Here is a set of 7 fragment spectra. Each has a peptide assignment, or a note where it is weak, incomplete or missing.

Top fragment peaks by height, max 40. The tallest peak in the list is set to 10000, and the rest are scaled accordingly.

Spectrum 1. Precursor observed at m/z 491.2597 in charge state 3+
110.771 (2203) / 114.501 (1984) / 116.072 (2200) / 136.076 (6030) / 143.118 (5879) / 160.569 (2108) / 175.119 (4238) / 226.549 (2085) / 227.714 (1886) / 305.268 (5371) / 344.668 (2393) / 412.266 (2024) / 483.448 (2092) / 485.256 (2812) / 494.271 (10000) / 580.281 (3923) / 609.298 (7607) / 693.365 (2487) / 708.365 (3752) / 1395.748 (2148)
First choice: GHGGTLGLAVDGVYR (90%)
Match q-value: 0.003; Species: Cupriavidus necator; Precursor neutral mass: 1470.757 Da; Stretches of unproven order: G1-G7, G12-Y14
Assignments:
* 175.119 = y1
* 494.271 = y4
* 609.298 = y5
* 708.365 = y6
* 580.281 = b7
* 693.365 = b8
* 485.256 = parent-H2O+++
* 136.076 = imm(Y)

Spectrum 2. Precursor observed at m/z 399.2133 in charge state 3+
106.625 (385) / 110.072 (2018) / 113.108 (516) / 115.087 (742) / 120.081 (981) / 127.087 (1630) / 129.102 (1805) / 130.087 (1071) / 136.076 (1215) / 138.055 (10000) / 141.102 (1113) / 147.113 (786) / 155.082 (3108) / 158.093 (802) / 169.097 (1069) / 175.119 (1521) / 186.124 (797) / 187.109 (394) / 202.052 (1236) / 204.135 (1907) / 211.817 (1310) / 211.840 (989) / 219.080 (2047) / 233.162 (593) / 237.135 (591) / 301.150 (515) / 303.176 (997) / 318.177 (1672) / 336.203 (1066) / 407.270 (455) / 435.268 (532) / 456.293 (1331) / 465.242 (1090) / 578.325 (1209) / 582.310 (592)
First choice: VVHVM(ox)VDPGAR (70%)
Precursor neutral mass: 1194.618 Da
Assignments:
* 175.119 = y1
* 303.176 = y3
* 336.203 = b3
* 435.268 = b4
* 582.310 = b5
* 158.093 = y1-NH3
* 110.072 = imm(H)

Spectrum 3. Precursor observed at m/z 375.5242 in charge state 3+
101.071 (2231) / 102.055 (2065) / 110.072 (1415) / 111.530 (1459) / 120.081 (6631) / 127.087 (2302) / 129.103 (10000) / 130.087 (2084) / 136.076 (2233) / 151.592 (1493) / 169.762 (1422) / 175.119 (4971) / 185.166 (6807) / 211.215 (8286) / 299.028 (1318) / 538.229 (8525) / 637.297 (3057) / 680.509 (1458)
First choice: unassigned
Precursor neutral mass: 1123.551 Da

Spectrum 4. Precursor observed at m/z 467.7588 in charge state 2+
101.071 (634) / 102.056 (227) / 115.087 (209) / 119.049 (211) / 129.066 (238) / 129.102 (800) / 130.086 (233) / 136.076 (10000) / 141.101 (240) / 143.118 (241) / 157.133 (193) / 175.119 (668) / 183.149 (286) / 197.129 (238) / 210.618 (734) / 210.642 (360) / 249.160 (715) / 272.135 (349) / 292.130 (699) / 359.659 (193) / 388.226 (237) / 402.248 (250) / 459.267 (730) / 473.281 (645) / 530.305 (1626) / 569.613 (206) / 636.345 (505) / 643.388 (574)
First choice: GAYLAAVNR (95%)
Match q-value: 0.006; Species: Cupriavidus necator; Precursor neutral mass: 933.503 Da; Stretches of unproven order: G1-A2, V7-N8
Assignments:
* 175.119 = y1
* 388.226 = y3
* 459.267 = y4
* 530.305 = y5
* 643.388 = y6
* 129.066 = b2
* 292.130 = b3
* 272.135 = y2-NH3
* 101.071 = a2
* 136.076 = imm(Y)

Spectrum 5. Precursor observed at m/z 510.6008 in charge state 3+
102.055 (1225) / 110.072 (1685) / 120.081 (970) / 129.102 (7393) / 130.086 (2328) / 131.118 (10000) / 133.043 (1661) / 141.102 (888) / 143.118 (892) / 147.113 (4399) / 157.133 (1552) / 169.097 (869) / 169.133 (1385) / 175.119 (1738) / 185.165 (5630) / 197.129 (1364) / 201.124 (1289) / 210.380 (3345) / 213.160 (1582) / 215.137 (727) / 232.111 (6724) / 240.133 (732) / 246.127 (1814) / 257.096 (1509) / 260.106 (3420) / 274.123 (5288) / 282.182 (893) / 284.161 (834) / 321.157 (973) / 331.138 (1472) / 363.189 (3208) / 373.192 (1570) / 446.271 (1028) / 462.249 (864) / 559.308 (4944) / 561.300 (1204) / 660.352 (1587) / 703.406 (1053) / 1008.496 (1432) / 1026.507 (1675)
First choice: unknown
Precursor neutral mass: 1528.781 Da

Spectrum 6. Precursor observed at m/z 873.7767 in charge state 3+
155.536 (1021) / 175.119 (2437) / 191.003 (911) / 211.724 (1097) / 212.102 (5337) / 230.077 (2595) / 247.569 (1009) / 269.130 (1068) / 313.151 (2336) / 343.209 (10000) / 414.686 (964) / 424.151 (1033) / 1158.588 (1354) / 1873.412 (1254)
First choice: DNPNTLSSVLTYRPVTAFANDPAR (60%)
Precursor neutral mass: 2618.308 Da
Assignments:
* 175.119 = y1
* 343.209 = y3
* 1158.588 = y11
* 230.077 = b2
* 313.151 = y6-H2O++
* 424.151 = b4-NH3
* 212.102 = int(NP)

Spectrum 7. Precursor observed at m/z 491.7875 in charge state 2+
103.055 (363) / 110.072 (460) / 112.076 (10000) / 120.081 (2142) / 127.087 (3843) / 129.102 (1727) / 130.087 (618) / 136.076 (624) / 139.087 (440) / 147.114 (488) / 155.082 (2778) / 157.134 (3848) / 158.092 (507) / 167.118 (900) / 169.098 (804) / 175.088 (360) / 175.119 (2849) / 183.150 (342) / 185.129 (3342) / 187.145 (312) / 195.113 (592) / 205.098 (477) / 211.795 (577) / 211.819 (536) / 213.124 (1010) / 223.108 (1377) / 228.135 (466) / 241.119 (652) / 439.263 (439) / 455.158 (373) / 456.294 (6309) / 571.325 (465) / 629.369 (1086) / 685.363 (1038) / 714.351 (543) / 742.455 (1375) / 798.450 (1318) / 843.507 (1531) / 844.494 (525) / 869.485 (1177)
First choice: IALNDPAIR (95%)
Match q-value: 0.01; Species: Cupriavidus necator; Precursor neutral mass: 981.560 Da; Stretches of unproven order: P6-I8
Assignments:
* 175.119 = y1
* 456.294 = y4
* 571.325 = y5
* 685.363 = y6
* 798.450 = y7
* 869.485 = y8
* 185.129 = b2
* 158.092 = y1-NH3
* 439.263 = y4-NH3
* 167.118 = b2-H2O
* 157.134 = a2

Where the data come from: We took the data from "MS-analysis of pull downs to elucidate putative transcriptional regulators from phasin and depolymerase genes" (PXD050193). The sample was taken from Cupriavidus necator H16. Protease: trypsin. Instrument | Q Exactive HF. These are deconvoluted peaks, so an ion of higher charge, the precursor included, can appear at its 1+ m/z.